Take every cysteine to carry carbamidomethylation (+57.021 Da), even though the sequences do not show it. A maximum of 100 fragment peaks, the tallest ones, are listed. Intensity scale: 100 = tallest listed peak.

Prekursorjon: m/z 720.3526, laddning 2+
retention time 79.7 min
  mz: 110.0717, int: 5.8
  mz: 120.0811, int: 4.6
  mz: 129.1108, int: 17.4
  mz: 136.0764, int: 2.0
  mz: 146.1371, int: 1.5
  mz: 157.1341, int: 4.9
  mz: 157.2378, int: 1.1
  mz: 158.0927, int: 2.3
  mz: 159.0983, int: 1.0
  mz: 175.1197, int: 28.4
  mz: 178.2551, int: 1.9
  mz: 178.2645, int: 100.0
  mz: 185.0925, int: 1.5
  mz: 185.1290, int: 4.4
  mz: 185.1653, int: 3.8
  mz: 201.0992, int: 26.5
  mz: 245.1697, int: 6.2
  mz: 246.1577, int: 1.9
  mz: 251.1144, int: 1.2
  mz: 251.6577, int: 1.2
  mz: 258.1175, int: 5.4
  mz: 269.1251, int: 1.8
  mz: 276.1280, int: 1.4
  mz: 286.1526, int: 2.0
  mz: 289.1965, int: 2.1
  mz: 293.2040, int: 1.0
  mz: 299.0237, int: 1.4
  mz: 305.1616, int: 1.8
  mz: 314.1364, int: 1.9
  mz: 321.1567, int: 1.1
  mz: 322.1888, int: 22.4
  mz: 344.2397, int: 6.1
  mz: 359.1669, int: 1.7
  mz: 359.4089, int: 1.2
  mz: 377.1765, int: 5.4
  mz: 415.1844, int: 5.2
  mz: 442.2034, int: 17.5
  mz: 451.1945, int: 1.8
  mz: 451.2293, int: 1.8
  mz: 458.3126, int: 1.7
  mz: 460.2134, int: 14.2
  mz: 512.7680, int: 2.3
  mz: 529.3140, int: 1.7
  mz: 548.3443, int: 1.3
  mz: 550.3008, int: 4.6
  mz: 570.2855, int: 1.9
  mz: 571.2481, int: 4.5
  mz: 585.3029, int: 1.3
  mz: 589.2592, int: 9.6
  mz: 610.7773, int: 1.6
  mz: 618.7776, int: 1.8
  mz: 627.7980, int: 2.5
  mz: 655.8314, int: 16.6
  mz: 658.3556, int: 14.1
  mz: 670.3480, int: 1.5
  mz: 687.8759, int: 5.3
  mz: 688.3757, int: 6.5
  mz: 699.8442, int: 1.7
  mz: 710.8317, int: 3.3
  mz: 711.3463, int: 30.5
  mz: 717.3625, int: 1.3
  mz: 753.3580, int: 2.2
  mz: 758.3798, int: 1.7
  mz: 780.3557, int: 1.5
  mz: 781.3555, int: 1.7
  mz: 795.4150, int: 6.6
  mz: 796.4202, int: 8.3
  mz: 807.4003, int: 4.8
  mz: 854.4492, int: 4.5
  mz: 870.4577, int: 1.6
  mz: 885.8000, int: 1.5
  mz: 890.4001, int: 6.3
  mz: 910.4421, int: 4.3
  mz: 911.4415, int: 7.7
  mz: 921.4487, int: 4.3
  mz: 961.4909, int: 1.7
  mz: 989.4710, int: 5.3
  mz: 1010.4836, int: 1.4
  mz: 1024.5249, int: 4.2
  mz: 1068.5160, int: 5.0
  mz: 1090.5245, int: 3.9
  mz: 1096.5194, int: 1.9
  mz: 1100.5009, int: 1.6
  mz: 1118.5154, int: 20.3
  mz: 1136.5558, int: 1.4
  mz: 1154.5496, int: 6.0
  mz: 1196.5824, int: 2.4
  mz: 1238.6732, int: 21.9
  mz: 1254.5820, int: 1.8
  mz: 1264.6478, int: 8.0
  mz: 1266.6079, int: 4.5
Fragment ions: 175.1197: y1 +R | 322.1888: y2 +F | 451.2293: y3 +E | 550.3008: y4 +V | 807.4003: y6 +QE | 1154.5496: y9 +EAF | 655.8314: y10^2 +R | 286.1526: b2 +ER | 890.4001: b7 | 989.4710: b8 +V | 1118.5154: b9 +E | 158.0927: y1-17 | 305.1616: y2-17 | 269.1251: b2-17 | 1100.5009: b9-18 | 1090.5245: a9 | 711.3463: precursor-18^2 | 120.0811: Imm-F
Peptide: EREAFQEVEFR
Match confidence: near certain
Modifications: none
Molecular formula: C63H94N18O21
Intensity explained: 29%
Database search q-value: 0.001
From protein: Acetolactate synthase II, large subunit protein (ilvG, Q2K690)
Precursor neutral mass: 1438.691 Da

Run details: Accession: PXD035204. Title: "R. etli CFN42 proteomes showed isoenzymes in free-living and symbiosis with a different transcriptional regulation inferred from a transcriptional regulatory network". The material is from Rhizobium etli CFN 42. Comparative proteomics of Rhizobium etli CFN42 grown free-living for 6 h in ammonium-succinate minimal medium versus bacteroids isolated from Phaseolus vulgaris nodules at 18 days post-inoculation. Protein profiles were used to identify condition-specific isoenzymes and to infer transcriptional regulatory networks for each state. Sample conditions: strain: CFN42; material: bacteroids from root nodules; setting: symbiosis with Phaseolus vulgaris; time: 18 days post-inoculation. The protease used was trypsin. Fragment spectra were generated by HCD and measured on LTQ.